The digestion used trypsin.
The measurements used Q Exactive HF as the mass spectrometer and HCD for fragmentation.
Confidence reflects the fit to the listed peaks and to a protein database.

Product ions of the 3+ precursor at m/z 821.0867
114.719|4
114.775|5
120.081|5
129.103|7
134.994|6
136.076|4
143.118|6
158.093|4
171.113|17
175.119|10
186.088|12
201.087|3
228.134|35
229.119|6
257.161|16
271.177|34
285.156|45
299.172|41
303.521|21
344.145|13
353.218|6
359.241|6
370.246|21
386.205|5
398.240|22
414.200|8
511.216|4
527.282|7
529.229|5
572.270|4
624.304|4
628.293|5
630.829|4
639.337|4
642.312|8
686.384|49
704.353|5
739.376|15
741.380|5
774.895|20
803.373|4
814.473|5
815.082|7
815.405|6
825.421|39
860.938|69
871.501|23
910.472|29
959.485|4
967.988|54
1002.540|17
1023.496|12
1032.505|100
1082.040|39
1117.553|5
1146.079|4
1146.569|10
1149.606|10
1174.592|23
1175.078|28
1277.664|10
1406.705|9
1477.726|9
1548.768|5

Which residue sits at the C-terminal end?
Arginine, i.e. R.

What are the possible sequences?
IGGAVEDVATAAEQFMGKPTEALR [0.99]

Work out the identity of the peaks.
120.08 is Imm-F, 143.12 is a2, 158.09 is y1-17, 171.11 is b2, 175.12 is y1, 186.09 is int(GGA), 201.09 is int(AE), 228.13 is b3, 229.12 is int(VE), 271.18 is y2-17, 285.16 is int(GGAV), 299.17 is b4, 344.15 is int(VED), 359.24 is y3, 370.25 is a5, 398.24 is b5, 527.28 is b6, 624.30 is b7-18, 630.83 is y11-17^2, 639.34 is y11^2, 642.31 is b7, 686.38 is y6, 739.38 is y13^2, 741.38 is b8, 774.90 is y14^2, 814.47 is y7, 815.08 is p-18^3, 815.41 is p-17^3, 825.42 is y15^2, 860.94 is y16^2, 871.50 is y8, 910.47 is y17^2, 967.99 is y18^2, 1002.54 is y9, 1023.50 is y19-18^2, 1032.51 is y19^2, 1082.04 is y20^2, 1117.55 is y21^2, 1146.08 is y22^2, 1149.61 is y10, 1174.59 is y23^2, 1277.66 is y11, 1406.71 is y12, 1548.77 is y14

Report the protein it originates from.
Flotillin family protein (KB449_15910, A0ABT6TI35, Cohnella hashimotonis), residues 111 to 134.

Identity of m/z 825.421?
The m/z 825.421 peak is y15^2, meaning the last 15 residues (TAAEQFMGKPTEALR), charge 2+.

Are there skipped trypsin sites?
No, none.